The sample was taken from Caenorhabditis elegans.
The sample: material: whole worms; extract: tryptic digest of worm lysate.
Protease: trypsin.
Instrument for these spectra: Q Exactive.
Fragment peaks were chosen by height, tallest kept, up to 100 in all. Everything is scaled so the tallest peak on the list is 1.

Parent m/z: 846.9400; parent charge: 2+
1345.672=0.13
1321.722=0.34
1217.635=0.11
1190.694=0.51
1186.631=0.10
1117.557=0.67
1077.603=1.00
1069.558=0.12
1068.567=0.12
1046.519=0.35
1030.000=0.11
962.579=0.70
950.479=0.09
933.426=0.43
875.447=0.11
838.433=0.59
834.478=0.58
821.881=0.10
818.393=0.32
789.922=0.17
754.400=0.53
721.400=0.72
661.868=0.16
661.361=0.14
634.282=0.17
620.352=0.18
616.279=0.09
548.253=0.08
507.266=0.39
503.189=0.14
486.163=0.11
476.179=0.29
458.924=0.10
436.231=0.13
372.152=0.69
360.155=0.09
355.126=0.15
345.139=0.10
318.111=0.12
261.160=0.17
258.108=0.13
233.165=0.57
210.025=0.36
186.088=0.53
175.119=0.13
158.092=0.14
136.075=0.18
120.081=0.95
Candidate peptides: {"NAGEMIDKLTLAFNR": 0.99}
Elemental formula: C73H121N21O23S; Precursor error: -0.6 ppm; Intensity explained: 66%; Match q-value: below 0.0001; From protein: F-ATPase gamma subunit (CELE_Y69A2AR.18, Q95XJ0); Residues: 265-279; Organism: Caenorhabditis elegans; Order taken from the database: G3-E4, F13-N14
Explained peaks: imm(F) (120.081), a2 (158.092), y1 (175.119), b2 (186.088), int(AGE) (258.108), int(GEM) (318.111), b4-NH3 (355.126), b4 (372.152), y3 (436.231), b5-NH3 (486.163), b5 (503.189), y4 (507.266), b6 (616.279), y5 (620.352), y11++ (661.361), y11++ M+1 (661.868), y6 (721.400), y13++ (754.400), y14++ (789.922), y7 (834.478), prec-NH3++ (838.433), y8 (962.579), y9 (1077.603), b11 (1186.631), y10 (1190.694), y11 (1321.722)